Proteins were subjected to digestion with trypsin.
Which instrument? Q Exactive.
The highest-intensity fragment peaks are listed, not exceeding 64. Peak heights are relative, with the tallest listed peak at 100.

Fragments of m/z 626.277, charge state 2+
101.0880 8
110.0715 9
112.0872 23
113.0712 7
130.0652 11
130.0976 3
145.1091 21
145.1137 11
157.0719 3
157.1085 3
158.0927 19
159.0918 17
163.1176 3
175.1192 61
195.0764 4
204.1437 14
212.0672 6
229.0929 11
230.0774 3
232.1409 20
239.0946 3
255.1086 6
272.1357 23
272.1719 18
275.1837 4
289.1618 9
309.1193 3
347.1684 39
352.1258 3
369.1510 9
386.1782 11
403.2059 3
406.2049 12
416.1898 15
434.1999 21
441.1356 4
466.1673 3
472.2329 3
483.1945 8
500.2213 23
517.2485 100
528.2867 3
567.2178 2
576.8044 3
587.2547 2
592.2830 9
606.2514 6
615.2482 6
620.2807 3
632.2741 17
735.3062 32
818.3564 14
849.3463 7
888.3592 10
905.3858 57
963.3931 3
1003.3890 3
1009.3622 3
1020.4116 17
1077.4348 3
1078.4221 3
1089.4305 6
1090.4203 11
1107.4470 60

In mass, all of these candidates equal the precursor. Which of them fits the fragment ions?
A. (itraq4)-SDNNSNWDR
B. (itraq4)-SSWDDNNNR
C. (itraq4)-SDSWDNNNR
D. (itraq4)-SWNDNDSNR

C, peptide (itraq4)-SDSWDNNNR. A count of matched b and y ions gives 6 for A, 12 for B, 16 for C and 6 for D.

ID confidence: 0.99
Peak labels: 517.2485 = y4, 175.1192 = y1, 905.3858 = y7, 347.1684 = b2, 735.3062 = b5, 272.1357 = y2-NH3, 112.0872 = immonium R-NH3, 500.2213 = y4-NH3, 434.1999 = b3, 145.1091 = tag ion, 232.1409 = b1, 158.0927 = y1-NH3, 159.0918 = immonium W, 632.2741 = y5, 1020.4116 = y8, 416.1898 = b3-H2O, 818.3564 = y6, 204.1437 = a1, 406.2049 = a3, 386.1782 = y3-NH3, 229.0929 = int NN, 888.3592 = y7-NH3, 592.2830 = a4, 289.1618 = y2, 849.3463 = b6, 615.2482 = y5-NH3, 620.2807 = b4, 1003.3890 = y8-NH3, 230.0774 = int DN, 403.2059 = y3, 157.1085 = y1-H2O, 963.3931 = b7, 1077.4348 = b8